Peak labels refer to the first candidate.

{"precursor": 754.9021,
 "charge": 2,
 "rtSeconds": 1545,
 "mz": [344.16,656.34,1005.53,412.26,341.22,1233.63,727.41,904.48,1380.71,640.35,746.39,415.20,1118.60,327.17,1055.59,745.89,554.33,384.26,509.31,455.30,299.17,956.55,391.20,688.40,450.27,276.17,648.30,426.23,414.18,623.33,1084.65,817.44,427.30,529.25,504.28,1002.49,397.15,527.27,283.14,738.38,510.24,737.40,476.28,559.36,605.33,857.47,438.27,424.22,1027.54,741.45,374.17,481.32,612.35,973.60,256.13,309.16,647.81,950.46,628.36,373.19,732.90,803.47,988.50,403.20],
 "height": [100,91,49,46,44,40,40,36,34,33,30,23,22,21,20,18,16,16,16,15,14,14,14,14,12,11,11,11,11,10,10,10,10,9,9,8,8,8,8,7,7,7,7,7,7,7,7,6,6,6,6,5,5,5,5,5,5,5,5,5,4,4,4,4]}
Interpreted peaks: [(559.36, "y5"), (688.40, "y6 +E"), (817.44, "y7 +E"), (904.48, "y8 +S"), (1005.53, "y9 +T"), (1118.60, "y10 +L"), (1233.63, "y11 +D"), (1380.71, "y12 +F"), (276.17, "b2 +KF"), (391.20, "b3 +D"), (504.28, "b4 +L"), (605.33, "b5 +T"), (950.46, "b8 +SEE"), (988.50, "y9-NH3"), (373.19, "b3-H2O"), (374.17, "b3-NH3"), (476.28, "a4"), (745.89, "p-H2O²⁺"), (746.39, "p-NH3²⁺")]
Shortlist: {"KFDLTSEETLIGR": "near certain"}
Modified residues: none; Calculated mass: 1507.7882 Da; Mass error: +0.9 ppm; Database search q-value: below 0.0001; Measured neutral mass: 1507.790 Da; Stretches of unproven order: T9-R13

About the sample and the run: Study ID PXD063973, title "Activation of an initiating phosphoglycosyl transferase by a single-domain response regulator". Sample species: Myxococcus xanthus DK 1622. The protease here was trypsin. Fragmentation was carried out by HCD, with Orbitrap Exploris 480 as the instrument.